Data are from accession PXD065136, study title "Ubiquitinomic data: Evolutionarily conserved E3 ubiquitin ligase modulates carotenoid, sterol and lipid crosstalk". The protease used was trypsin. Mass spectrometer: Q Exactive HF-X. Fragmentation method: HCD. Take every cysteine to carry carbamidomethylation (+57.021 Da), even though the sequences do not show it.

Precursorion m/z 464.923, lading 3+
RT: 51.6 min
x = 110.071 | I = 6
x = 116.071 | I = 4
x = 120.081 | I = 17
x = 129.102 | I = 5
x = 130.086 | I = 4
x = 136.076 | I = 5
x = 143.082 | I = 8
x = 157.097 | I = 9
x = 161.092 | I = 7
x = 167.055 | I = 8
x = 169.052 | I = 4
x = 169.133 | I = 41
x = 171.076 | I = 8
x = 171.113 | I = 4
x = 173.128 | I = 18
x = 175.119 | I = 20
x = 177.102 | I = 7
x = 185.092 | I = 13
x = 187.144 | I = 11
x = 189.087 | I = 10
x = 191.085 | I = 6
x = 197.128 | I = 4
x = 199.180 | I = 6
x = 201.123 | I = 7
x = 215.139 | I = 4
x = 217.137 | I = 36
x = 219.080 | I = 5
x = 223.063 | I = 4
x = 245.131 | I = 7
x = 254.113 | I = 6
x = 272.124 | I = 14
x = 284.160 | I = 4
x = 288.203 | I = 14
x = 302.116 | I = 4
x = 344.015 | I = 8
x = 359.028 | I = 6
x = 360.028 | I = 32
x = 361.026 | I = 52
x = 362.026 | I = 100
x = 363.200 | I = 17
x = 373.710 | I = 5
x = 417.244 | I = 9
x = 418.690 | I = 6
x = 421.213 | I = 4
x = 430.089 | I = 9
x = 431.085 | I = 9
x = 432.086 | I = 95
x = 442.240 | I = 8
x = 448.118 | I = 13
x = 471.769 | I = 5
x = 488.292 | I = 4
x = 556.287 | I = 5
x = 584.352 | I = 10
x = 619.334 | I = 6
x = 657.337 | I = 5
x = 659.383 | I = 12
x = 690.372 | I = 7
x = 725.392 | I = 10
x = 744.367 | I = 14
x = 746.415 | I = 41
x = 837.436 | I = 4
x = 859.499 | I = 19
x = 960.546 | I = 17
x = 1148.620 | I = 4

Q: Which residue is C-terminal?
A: The residue is arginine (R).

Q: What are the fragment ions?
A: y1 175.119, y2 288.203, y3 417.244, y4 659.383, y5 746.415, y5++ 373.710, y6 859.499, y7 960.546, y9 1148.620, b2 245.131, y7-H2O++ 471.769, a2 217.137

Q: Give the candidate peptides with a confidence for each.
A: IMSTTLSK(gg)ELR - near certain, 99%

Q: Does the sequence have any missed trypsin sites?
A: There are none.

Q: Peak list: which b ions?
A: b2.

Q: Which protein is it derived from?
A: Ribosomal protein l24 (A0A0F7SYS0), residues 29 to 39.